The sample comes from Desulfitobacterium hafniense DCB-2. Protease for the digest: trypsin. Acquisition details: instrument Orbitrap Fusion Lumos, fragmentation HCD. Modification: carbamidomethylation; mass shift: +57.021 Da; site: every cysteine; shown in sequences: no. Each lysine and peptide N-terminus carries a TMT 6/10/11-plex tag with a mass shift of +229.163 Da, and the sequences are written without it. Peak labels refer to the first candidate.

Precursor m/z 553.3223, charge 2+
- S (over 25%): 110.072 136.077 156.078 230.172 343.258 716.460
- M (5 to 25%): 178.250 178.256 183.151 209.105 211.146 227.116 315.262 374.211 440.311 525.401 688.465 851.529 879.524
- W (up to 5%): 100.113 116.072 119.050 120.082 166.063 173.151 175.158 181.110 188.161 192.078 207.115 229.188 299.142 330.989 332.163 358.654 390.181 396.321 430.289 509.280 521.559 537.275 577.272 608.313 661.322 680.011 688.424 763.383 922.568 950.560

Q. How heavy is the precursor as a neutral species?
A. Multiplying (m/z − 1.00728) by 2 gives a neutral mass of 1104.630 Da.

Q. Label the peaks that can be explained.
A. y1 +H (156.078), y2 +A (227.116), y3 +Y (390.181), y6 +PLY (763.383), b1 +L (343.258), b2 +P (440.311), b4 +LY (716.460), b5 +Y (879.524), b6 +A (950.560), y2-H2O (209.105), a1 (315.262), a3 (525.401), a4 (688.465), a5 (851.529), a6 (922.568), internal PL-CO (183.151), internal PL (211.146), internal PLY (374.211), internal PLYY (537.275), internal PLYYA (608.313), imm(H) (110.072), imm(Y) (136.077), intact tag (230.172)

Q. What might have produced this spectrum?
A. LPLYYAH (95%)

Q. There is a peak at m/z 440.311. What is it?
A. The peak at m/z 440.311 is assigned to b2, which represents the first 2 residues (LP), charge 1+.

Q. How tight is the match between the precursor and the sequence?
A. Theoretical m/z 553.3158; mass error +11.7 ppm.